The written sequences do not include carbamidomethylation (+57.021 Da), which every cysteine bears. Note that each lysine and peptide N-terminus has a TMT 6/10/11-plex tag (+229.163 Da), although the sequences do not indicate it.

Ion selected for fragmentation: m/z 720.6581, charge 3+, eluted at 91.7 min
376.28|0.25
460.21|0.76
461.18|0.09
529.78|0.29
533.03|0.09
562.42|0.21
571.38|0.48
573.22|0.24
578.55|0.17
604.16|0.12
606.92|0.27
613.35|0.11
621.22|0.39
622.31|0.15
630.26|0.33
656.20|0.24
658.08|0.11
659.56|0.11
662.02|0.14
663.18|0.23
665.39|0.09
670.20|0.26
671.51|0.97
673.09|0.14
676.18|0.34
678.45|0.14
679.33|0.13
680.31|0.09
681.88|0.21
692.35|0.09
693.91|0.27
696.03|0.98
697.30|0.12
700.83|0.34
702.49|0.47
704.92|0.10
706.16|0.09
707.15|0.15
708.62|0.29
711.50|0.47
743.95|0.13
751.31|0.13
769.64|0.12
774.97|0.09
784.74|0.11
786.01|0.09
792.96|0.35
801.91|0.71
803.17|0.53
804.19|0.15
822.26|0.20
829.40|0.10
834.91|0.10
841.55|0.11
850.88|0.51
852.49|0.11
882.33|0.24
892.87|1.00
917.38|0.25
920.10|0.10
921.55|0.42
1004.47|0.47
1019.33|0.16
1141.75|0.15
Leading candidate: S[+79.9663]ASFFAVHSNPMDMPGR, probability 50%; SAS[+79.9663]FFAVHSNPMDMPGR, probability 45%
Taxon: Homo sapiens
Precursor neutral mass: 2158.952 Da
Peaks accounted for (first sequence): 460.21 y4, 461.18 y4 13C, 529.78 b8-H3PO4^2, 571.38 y10^2, 621.22 y11^2, 630.26 b10-H3PO4^2, 656.20 y12^2, 702.49 b4, 751.31 b5-H3PO4, 801.91 b13-H3PO4^2, 803.17 y7 or y14^2, 850.88 b13^2, 882.33 y16^2, 917.38 y8, 921.55 b7-H3PO4, 1004.47 y9, 1019.33 b7

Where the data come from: Sample from Homo sapiens. Cleaved with trypsin. Fragmentation was carried out by CID, with Orbitrap Fusion Lumos as the instrument. MS2 resolution: low (0.5 m/z tolerance).